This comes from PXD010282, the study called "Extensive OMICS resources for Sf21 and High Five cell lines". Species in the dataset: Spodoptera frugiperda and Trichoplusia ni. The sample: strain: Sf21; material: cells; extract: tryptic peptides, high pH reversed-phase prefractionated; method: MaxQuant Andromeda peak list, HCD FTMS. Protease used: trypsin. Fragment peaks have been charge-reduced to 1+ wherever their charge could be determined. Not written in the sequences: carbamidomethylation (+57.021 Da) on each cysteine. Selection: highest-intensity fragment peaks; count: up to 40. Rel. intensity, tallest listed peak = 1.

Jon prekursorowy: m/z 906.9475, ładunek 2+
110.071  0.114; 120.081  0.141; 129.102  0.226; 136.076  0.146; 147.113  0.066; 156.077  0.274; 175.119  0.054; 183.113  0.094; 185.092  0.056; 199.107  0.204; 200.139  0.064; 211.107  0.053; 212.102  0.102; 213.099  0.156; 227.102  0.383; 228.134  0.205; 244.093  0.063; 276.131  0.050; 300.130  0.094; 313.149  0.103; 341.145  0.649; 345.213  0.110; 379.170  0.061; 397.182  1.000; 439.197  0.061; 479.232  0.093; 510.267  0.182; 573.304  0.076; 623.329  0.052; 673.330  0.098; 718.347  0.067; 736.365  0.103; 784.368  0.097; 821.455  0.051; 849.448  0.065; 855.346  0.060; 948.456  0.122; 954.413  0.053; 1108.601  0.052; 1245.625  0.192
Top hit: INPENPSLFQYLPSGH (0.99)
Mass error: -2.1 ppm
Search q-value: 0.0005
Source protein: Methionine--tRNA ligase, cytoplasmic (LOC118279867, A0A9R0E3E4)
Precursor neutral mass: 1811.880 Da
Termini: one end was not made by the enzyme
Fragment ions: 110.071 (Imm-H), 120.081 (Imm-F), 136.076 (Imm-Y), 156.077 (y1), 185.092 (int PS), 199.107 (int PE-CO), 200.139 (a2), 211.107 (b2-NH3), 212.102 (int NP), 213.099 (y2), 227.102 (int PE), 228.134 (b2), 244.093 (int EN), 300.130 (y3), 341.145 (int NPE), 379.170 (y4-H2O), 397.182 (y4), 439.197 (int FQY), 510.267 (y5), 573.304 (int PSLFQ), 673.330 (y6), 736.365 (int PSLFQY), 784.368 (y7-NH3), 948.456 (y8), 1245.625 (y11)